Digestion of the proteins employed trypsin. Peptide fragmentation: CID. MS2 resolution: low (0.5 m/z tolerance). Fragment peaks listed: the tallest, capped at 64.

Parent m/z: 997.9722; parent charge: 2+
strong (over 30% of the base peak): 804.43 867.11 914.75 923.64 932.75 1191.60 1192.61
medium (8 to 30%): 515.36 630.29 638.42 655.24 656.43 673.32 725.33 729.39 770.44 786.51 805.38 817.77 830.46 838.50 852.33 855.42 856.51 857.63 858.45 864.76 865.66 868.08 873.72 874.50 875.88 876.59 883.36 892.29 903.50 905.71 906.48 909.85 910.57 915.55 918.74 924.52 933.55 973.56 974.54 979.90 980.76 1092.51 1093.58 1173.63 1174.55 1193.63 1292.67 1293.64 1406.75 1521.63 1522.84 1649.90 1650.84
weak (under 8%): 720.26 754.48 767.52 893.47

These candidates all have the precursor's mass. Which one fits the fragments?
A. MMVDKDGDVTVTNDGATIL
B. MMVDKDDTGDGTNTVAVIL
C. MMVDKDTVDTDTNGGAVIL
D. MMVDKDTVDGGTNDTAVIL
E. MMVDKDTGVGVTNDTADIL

Option A: MMVDKDGDVTVTNDGATIL. Matched b and y ions per candidate: 14 for A, 7 for B, 6 for C, 8 for D and 6 for E.

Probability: 0.99
Assigned peaks:
b6 720.26
y8 804.43
y8 iso1 805.38
y17++ 867.11
b8 892.29
b8 iso1 893.47
y9 903.50
y18-H2O++ or b18-H2O++ 923.64
y18++ or b18++ 932.75
b10 1092.51
b10 iso1 1093.58
b11-H2O 1173.63
b11 1191.60
b11 iso1 1192.61
b12 1292.67
b12 iso1 1293.64
b13 1406.75
b14 1521.63
b16 1649.90
b16 iso1 1650.84